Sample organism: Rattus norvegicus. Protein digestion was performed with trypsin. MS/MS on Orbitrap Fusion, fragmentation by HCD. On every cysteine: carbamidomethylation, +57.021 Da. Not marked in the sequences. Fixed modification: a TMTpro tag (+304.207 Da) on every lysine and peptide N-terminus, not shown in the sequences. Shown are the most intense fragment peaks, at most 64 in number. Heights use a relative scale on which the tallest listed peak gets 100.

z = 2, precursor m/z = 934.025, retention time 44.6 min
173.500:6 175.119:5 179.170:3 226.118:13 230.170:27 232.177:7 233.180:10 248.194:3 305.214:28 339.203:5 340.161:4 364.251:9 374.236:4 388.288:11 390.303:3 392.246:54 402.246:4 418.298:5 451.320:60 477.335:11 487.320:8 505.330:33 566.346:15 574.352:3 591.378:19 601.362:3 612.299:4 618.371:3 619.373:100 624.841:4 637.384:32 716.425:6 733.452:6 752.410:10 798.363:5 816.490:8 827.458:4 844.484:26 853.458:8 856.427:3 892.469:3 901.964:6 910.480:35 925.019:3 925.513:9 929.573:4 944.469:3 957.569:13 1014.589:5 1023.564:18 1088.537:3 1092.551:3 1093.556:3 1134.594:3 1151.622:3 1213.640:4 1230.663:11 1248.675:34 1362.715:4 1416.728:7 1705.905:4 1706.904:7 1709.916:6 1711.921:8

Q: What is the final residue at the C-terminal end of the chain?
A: Lysine, symbol K.

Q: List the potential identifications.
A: SLNPQLGTDADK [secure]

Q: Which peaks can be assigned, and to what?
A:
226.118,internal PQ
305.214,whole tag
339.203,internal PQL
340.161,internal NPQ
364.251,a1
392.246,b1
451.320,y1
477.335,a2
487.320,b2-H2O
505.330,b2
566.346,y2
591.378,a3
601.362,b3-H2O
612.299,internal PQLGTD
619.373,b3
624.841,y9^2
637.384,y3
716.425,b4
752.410,y4
816.490,a5
827.458,b5-NH3
844.484,b5
853.458,y5
892.469,y6-H2O
910.480,y6
925.019,prec-H2O^2
925.513,prec-NH3^2
929.573,a6
957.569,b6
1014.589,b7
1023.564,y7
1134.594,y8-NH3
1151.622,y8
1213.640,b9-NH3
1230.663,b9
1248.675,y9
1362.715,y10
1416.728,b11

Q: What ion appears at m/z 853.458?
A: That peak, m/z 853.458, is y5: the last 5 residues (TDADK), charge 1+.

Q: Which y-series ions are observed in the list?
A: y1, y2, y3, y4, y5, y6, y7, y8, y9 and y10.

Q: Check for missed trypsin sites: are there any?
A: Missed cleavages: none.

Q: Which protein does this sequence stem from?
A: L-lactate dehydrogenase A chain (Ldha, P04642), residues 213 to 224; the same sequence is also encoded elsewhere (other genes: 3).